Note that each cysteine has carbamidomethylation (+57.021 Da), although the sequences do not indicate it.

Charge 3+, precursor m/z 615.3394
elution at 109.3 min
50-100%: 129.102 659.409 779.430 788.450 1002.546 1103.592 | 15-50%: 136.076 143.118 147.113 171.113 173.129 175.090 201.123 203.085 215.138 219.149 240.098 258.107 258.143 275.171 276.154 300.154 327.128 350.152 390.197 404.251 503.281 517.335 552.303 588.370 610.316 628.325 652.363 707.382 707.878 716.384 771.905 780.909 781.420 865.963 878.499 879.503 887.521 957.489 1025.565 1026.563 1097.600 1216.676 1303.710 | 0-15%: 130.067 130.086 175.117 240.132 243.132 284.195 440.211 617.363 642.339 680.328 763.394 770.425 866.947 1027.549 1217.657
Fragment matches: y1+ at 147.11, y2+ at 276.15, y3+ at 404.25, y4+ at 517.34, y5+ at 588.37, y6+ at 659.41, y7+ at 788.45, y8+ at 887.52, y9+ at 1002.55, y10+ at 1103.59, y10++ at 552.30, y11+ at 1216.68, y12+ at 1303.71, y12++ at 652.36, y13++ at 716.38, y14++ at 780.91, y16++ at 865.96, b2+ at 171.11, b3+ at 284.20, b6+ at 628.33, b9+ at 957.49, y1-H2O+ at 129.10, y1-NH3+ at 130.09, y2-H2O+ at 258.14, y2-NH3++ at 130.07, y13-H2O++ at 707.38, y13-NH3++ at 707.88, y14-H2O++ at 771.91, b6-H2O+ at 610.32, a2+ at 143.12, int SL-CO at 173.13, int SL at 201.12, int LT at 215.14, int EQ-H2O at 240.10, int IE at 243.13, int EQ at 258.11, int GIE at 300.15
ID: IGIEQSLTDVEAALKEK
Confidence: almost certain
Modified residues: none; Backbone bonds with an ion: 16 of 16; From protein: UPF0180 protein BATR1942_04865 (BATR1942_04865, A0ABM5LVP8); Location: 5-21; Organism: Bacillus atrophaeus; Stretches of unproven order: none

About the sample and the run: The specimen is from Bacillus atrophaeus ATCC 9372. Sample details: strain: ATCC 9372; material: spores; extract: SDS-PAGE single band, trypsin digest. Digested with trypsin. Source instrument: Q Exactive HF.